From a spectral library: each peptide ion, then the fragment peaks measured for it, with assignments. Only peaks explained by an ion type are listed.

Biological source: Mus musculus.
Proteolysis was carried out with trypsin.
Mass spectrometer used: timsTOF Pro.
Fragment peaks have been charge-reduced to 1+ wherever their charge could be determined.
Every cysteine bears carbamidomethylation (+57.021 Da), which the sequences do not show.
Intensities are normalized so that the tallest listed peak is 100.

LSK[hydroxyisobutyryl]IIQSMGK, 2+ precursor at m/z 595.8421
397.2465 5 b3-H2O
415.2554 5 b3
422.2104 3 y4
495.7870 5 y8++
496.2875 5 y8++ iso1
528.3370 4 b4
533.2368 4 y5-NH3
539.2927 4 y9++
550.2634 7 y5
641.4241 3 b5
663.3475 24 y6
776.4327 18 y7
856.5085 2 b7
990.5594 7 y8
1077.5853 2 y9
1190.6772 100 parent
Conf.: 90%

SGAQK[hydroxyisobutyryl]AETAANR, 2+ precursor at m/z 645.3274
344.1545 2 b4
360.1992 1 y3
431.2354 3 y4
532.2852 6 y5
541.2631 1 b5-NH3
558.2874 6 b5
611.3134 1 b6-H2O
629.3252 4 b6
661.3297 10 y6
732.3636 17 y7
859.4144 2 b8
928.4861 1 y8-H2O
930.4532 1 b9
946.4958 9 y8
1001.4928 1 b10
1056.5447 2 y9-H2O
1074.5560 5 y9
1145.5903 3 y10
1202.6146 1 y11
1289.6469 100 parent
Conf.: 90%

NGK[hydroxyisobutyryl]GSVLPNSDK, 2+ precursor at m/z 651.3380
386.2039 26 b3
530.2596 6 b5
543.2364 7 y5-NH3
560.2647 50 y5
611.3060 9 b6-H2O
612.2934 10 b6-NH3
629.3241 11 b6
673.3463 33 y6
725.3818 12 b7-NH3
742.4086 20 b7
772.4130 7 y7
859.4438 13 y8
898.4587 8 y9-H2O
916.4737 100 y9
1130.6067 19 y10
Conf.: 90%